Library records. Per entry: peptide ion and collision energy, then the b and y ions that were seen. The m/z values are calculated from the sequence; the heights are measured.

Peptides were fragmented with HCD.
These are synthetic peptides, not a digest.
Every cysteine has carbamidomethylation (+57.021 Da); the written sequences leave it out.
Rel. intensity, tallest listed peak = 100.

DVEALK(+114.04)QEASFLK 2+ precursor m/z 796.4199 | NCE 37
peak 147.11 48 y1
peak 215.10 100 b2
peak 260.20 49 y2
peak 344.15 88 b3
peak 407.27 23 y3
peak 415.18 67 b4
peak 494.30 25 y4
peak 528.27 8 b5
peak 532.79 10 y8^2+
peak 565.33 32 y5
peak 589.33 6 y9^2+
peak 694.38 33 y6
peak 822.44 38 y7
peak 1064.57 40 y8
peak 1177.66 16 y9
peak 1248.69 12 y10
peak 1377.74 7 y11

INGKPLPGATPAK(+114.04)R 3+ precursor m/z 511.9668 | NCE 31
peak 175.12 6 y1
peak 228.13 7 b2
peak 293.18 38 y4^2+
peak 343.70 8 y5^2+
peak 389.23 1 b8^2+
peak 417.26 2 y2
peak 424.75 9 b9^2+
peak 456.26 14 y8^2+
peak 475.28 4 b10^2+
peak 488.29 6 y3
peak 510.30 5 b5
peak 512.80 5 y9^2+
peak 561.32 4 y10^2+
peak 585.35 100 y4
peak 623.39 10 b6
peak 625.37 4 y11^2+
peak 653.88 11 y12^2+
peak 686.39 14 y5
peak 710.90 22 y13^2+
peak 757.43 4 y6
peak 777.46 3 b8
peak 814.45 12 y7
peak 848.50 15 b9
peak 911.51 16 y8
peak 949.55 5 b10
peak 1121.64 11 y10

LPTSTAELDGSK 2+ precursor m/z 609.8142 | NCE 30
peak 147.11 3 y1
peak 211.14 14 b2
peak 234.14 1 y2
peak 291.17 14 y3
peak 312.19 5 b3
peak 399.22 2 b4
peak 406.19 5 y4
peak 519.28 5 y5
peak 553.27 100 y11^2+
peak 648.32 5 y6
peak 700.35 1 b7
peak 719.36 9 y7
peak 820.40 9 y8
peak 907.44 20 y9
peak 928.46 1 b9
peak 1008.48 25 y10
peak 1105.54 6 y11

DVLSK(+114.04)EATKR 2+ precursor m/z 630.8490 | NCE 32
peak 175.12 16 y1
peak 215.10 48 b2
peak 303.21 7 y2
peak 328.19 13 b3
peak 329.18 1 b5^2+
peak 404.26 12 y3
peak 415.22 4 b4
peak 423.74 11 y6^2+
peak 467.26 59 y7^2+
peak 475.30 19 y4
peak 523.80 100 y8^2+
peak 573.34 16 y9^2+
peak 604.34 41 y5
peak 657.36 1 b5
peak 786.40 1 b6
peak 846.48 26 y6
peak 857.44 2 b7
peak 933.51 82 y7
peak 958.48 1 b8
peak 1046.60 39 y8

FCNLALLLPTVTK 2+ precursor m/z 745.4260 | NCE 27
peak 147.11 3 y1
peak 248.16 14 y2
peak 308.11 89 b2
peak 347.23 5 y3
peak 422.15 62 b3
peak 448.28 3 y4
peak 535.23 32 b4
peak 545.33 100 y5
peak 606.27 18 b5
peak 658.41 55 y6
peak 671.89 3 y12^2+
peak 719.35 12 b6
peak 771.50 54 y7
peak 832.44 8 b7
peak 884.58 59 y8
peak 945.52 5 b8
peak 955.62 69 y9
peak 1068.70 14 y10
peak 1182.75 33 y11

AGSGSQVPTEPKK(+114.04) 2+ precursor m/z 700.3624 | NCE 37
peak 129.07 2 b2
peak 216.10 8 b3
peak 261.16 16 y1
peak 273.12 5 b4
peak 360.15 6 b5
peak 389.25 11 y2
peak 407.23 2 y6^2+
peak 486.30 100 y3
peak 488.21 6 b6
peak 587.28 4 b7
peak 615.35 5 y4
peak 716.39 6 y5
peak 813.45 76 y6
peak 912.51 10 y7
peak 1127.61 1 y9

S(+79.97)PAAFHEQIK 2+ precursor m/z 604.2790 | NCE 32
peak 147.11 25 y1
peak 260.20 12 y2
peak 265.06 7 b2
peak 327.68 7 y5^2+
peak 336.10 13 b3
peak 388.26 7 y3
peak 401.22 5 y6^2+
peak 436.73 16 y7^2+
peak 472.25 10 y8^2+
peak 517.30 17 y4
peak 520.78 42 y9^2+
peak 654.36 32 y5
peak 801.43 31 y6
peak 872.46 100 y7
peak 943.50 18 y8